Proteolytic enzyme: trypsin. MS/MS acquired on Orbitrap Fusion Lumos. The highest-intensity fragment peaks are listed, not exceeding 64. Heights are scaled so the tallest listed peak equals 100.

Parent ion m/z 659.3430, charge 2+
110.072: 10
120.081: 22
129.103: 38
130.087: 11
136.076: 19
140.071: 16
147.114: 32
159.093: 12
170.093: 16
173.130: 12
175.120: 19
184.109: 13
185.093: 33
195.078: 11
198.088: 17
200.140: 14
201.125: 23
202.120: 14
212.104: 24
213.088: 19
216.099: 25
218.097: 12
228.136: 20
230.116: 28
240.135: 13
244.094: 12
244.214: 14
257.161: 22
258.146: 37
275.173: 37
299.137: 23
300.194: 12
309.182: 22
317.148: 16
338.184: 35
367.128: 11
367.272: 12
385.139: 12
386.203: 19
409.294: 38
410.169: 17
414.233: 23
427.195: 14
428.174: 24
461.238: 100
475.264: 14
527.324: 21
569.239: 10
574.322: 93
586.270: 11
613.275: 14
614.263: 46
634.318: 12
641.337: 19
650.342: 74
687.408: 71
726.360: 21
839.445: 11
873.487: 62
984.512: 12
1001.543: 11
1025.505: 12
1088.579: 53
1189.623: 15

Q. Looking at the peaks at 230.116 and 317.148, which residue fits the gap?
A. The interval measures 87.032 and matches serine (S), residue mass 87.032.

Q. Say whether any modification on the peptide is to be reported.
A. No, none.

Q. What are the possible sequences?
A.
1. QTSQWLLGEQK: 99%

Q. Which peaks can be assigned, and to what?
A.
- 461.24: y4
- 574.32: y5
- 650.34: p-H2O++
- 687.41: y6
- 873.49: y7
- 1088.58: y9
- 614.26: b5-NH3
- 129.10: y1-H2O
- 258.15: y2-NH3
- 275.17: y2
- 147.11: y1
- 230.12: b2
- 216.10: internal SQ
- 212.10: b2-H2O
- 299.14: b3-H2O
- 257.16: y2-H2O
- 726.36: b6-H2O
- 386.20: y3-H2O
- 213.09: b2-NH3
- 198.09: internal SQ-H2O
- 317.15: b3
- 1189.62: y10
- 613.28: b5-H2O
- 202.12: a2
- 427.20: b4-H2O
- 159.09: immonium W
- 1025.51: b9-H2O
- 984.51: y8-NH3
- 839.45: b7-H2O
- 1001.54: y8
- 130.09: y1-NH3

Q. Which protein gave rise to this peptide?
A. Hemogen (Hemgn, Q9ERZ0), residues 51 to 61.

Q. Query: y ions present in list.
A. y1, y2, y4, y5, y6, y7, y8, y9 and y10.